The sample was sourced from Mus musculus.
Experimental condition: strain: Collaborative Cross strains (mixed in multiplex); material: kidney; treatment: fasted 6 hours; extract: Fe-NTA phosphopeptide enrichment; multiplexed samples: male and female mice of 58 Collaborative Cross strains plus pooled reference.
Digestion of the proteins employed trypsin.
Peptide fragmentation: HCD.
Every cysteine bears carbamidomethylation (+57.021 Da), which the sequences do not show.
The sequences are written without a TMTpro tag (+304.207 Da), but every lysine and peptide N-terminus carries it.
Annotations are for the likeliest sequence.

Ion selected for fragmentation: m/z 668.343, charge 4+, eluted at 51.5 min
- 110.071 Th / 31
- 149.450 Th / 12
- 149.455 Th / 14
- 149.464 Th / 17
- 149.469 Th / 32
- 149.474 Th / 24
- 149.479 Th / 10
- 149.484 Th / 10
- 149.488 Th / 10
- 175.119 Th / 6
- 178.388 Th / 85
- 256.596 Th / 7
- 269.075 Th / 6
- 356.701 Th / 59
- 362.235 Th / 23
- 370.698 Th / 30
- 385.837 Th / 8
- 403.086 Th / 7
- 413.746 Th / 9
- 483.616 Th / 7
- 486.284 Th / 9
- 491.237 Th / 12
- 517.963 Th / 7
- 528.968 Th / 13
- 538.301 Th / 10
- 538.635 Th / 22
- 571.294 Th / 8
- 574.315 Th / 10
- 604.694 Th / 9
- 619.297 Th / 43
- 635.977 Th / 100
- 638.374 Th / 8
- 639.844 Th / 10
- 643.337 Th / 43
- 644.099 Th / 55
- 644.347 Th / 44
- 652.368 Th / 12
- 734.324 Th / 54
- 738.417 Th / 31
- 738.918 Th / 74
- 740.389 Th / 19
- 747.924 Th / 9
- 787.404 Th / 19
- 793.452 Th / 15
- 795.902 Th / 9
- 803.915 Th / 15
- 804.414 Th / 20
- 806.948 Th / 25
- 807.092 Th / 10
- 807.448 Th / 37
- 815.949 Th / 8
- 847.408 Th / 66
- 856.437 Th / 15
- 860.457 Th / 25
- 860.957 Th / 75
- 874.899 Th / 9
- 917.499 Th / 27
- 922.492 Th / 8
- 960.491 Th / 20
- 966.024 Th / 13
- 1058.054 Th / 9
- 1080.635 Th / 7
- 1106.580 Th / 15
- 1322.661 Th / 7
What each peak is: y1 (175.119), y4 (491.237), y5 (619.297), y6 (734.324), y7 (847.408), y8 (960.491), y11 (1322.661), y13^2+ (803.915), y14^2+ (860.457), b1 (362.235), b3 (574.315), b11^2+ (787.404), b4-98 (643.337), b5-98 (740.389), b11-98^2+ (738.417), b12-98^2+ (806.948), immonium H (110.071), y13^2+ iso1 (804.414), b12-98^2+ iso1 (807.448)
Leading candidate: GPDS[+79.9663]PLLQRPQHLIDQGQMR
How sure: 99%
Matched intensity: 35%; Bond coverage: 12 of 19; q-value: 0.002; Protein: Brefeldin A-inhibited guanine nucleotide-exchange protein 3 (Arfgef3, Q3UGY8); Taxon: Mus musculus; Order taken from the database: P2-D3, S4-L6, Q8-R9, P10-Q11, G17-M19